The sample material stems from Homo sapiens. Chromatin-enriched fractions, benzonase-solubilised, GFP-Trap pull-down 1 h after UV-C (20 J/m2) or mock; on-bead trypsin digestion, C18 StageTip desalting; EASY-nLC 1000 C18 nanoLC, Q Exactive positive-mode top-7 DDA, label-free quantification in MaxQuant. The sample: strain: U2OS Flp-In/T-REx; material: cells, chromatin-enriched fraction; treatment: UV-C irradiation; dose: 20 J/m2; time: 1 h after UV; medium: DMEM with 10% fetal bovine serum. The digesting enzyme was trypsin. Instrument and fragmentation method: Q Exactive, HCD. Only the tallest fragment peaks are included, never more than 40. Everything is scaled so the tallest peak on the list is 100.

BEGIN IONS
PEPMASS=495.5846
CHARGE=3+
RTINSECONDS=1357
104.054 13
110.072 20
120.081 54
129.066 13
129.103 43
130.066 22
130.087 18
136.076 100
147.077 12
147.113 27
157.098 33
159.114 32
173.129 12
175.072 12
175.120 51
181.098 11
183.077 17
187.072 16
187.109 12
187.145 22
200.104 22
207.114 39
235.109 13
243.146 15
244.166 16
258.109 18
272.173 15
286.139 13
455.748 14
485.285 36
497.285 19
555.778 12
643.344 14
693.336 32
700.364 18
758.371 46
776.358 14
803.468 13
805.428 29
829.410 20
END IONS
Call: VGEAW(diox)QERPGAPR [high]
Precursor error: +10.2 ppm
Matched intensity: 26%
Cleavages seen: 7 of 12
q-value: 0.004
Protein: Zinc finger protein 185 (ZNF185, O15231)
Location: 417-429
Precursor neutral mass: 1483.732 Da
Fragment assignments: 175.120 [y1+], 129.103 [a2+], 157.098 [b2+], 693.336 [y12++], 497.285 [y5+], 258.109 [internal-GEA], 272.173 [y2+], 455.748 [y8++], 286.139 [b3+], 555.778 [y9-H2O++]